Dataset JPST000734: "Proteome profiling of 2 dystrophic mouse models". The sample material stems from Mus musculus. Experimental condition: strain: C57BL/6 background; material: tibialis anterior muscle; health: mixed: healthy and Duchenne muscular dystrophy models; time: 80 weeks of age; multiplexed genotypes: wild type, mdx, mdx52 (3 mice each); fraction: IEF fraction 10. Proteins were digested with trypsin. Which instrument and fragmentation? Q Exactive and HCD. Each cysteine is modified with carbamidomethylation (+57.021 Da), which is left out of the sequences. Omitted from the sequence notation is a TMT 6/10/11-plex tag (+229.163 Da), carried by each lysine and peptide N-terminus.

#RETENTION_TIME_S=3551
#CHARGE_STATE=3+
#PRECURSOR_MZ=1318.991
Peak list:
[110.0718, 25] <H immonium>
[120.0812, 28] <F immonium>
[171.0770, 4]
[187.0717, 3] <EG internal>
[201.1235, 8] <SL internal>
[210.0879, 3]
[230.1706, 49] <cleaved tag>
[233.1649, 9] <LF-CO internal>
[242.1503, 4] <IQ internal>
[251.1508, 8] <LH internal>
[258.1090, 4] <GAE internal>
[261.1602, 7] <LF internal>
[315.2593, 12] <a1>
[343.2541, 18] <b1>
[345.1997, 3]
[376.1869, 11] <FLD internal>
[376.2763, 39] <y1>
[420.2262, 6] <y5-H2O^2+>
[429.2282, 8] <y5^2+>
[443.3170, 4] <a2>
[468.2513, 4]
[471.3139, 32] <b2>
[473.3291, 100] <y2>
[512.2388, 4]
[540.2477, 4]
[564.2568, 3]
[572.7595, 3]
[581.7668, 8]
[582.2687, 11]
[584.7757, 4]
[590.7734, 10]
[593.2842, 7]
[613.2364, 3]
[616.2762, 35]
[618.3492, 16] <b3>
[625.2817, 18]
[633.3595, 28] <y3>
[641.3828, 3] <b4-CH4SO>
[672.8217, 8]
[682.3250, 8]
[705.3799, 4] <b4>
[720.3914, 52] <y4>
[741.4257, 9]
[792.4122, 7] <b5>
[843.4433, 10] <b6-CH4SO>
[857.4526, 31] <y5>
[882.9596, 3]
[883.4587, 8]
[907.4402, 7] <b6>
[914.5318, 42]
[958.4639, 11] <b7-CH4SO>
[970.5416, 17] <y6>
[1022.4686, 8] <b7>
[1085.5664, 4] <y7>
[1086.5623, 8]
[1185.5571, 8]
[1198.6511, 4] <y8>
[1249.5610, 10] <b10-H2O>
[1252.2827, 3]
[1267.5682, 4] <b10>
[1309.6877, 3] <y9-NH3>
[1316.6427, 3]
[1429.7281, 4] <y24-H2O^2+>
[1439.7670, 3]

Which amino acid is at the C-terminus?
Lysine (K).

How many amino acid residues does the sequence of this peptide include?
A total of 32 residues.

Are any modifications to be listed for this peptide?
Yes, record oxidation on M3.

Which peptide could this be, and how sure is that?
* LQM[Oxidation]SSDDGTSLLFLDFGGAEGEIQLDLHSCPK | almost certain, 99%